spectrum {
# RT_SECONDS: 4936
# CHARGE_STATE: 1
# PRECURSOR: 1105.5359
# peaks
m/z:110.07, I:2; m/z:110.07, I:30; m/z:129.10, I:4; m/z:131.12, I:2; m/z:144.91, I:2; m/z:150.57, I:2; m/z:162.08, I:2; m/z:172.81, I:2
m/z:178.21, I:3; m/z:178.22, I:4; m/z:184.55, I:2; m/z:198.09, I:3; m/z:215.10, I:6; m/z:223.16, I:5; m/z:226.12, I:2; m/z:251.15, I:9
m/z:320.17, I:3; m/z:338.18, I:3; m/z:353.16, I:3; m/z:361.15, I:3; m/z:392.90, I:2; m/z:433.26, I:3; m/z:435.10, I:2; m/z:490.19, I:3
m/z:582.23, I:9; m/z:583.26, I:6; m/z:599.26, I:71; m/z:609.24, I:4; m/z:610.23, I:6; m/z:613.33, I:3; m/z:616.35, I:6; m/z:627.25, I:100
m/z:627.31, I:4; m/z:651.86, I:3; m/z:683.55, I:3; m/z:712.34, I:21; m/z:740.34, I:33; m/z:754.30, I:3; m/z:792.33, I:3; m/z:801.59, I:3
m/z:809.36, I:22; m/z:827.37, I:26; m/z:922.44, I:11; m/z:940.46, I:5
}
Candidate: (-17.03)-QYSQHISLF (prob. 0.99)
Mods: cyclisation to pyroglutamate on the N-terminus
Formula: C52H72N12O15
Monoisotopic mass: 1104.5240 Da
Bond coverage: 5 of 8
Protein's organism: Homo sapiens
Peaks accounted for: 110.07 imm H | 223.16 internal-HI-CO | 251.15 internal-HI | 320.17 internal-HIS-H2O | 338.18 internal-HIS | 353.16 internal-SQH | 490.19 b(4) | 599.26 a(5) | 609.24 b(5)-H2O | 610.23 b(5)-NH3 | 616.35 y(5) | 627.25 b(5) | 712.34 a(6) | 740.34 b(6) | 809.36 b(7)-H2O | 827.37 b(7) | 922.44 b(8)-H2O | 940.46 b(8)

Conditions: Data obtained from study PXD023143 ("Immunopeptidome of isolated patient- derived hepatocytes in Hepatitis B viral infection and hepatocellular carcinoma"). The analysed material came from Homo sapiens. Experimental condition: extract: HLA-I bound peptides (immunoprecipitation). Protease treatment was omitted before the peptides were measured. Fragmentation: HCD; instrument: Orbitrap Fusion Lumos.